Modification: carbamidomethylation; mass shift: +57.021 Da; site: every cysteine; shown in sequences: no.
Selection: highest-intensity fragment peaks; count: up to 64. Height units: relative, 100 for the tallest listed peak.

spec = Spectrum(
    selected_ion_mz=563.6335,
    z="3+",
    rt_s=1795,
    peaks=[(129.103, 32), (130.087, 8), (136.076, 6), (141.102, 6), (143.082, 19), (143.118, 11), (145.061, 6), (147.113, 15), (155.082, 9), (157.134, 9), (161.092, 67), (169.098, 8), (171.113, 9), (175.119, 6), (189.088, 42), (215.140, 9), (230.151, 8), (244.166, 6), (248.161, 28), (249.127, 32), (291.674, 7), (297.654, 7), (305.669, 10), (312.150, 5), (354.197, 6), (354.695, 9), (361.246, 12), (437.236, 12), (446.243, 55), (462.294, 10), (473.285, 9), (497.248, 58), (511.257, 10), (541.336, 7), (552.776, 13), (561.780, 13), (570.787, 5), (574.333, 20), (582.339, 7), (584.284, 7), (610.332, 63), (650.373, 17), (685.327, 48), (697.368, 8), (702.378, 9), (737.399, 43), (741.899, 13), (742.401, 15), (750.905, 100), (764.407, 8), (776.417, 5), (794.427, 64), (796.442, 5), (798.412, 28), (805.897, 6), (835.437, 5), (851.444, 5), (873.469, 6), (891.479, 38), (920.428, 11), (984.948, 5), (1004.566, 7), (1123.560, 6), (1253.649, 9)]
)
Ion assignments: 750.905 y15++ | 161.092 a2 | 794.427 y8 | 610.332 int PGRADL | 497.248 int PGRAD | 446.243 y9++ | 685.327 b7 | 737.399 y7 | 189.088 b2 | 891.479 y9 | 129.103 y1-H2O | 798.412 b8 | 248.161 y2 | 650.373 y6 | 147.113 y1 | 742.401 y15-H2O++ isotope | 741.899 y15-H2O++ | 361.246 y3 | 437.236 y9-H2O++ | 511.257 b11-H2O++ | 462.294 y4 | 155.082 int PG | 215.140 int TL | 702.378 y14++ | 130.087 y1-NH3 | 230.151 y2-H2O | 1004.566 y10 | 145.061 int GS | 873.469 y9-H2O | 776.417 y8-H2O
Potential peptides: {"TSPGRADLPGSSTTLTK": "99%"}
Calculated monoisotopic mass: 1687.8741 Da | Precursor mass error: +2.7 ppm | Bonds covered: 11 of 16 | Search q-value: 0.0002 | Observed mass: 1687.879 Da

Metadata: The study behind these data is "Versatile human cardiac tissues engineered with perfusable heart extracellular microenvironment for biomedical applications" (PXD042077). organism=Sus scrofa domesticus. The sample: material: decellularized heart extracellular matrix hydrogel. Cleaved with trypsin. Fragment spectra were generated by HCD and measured on Q Exactive HF.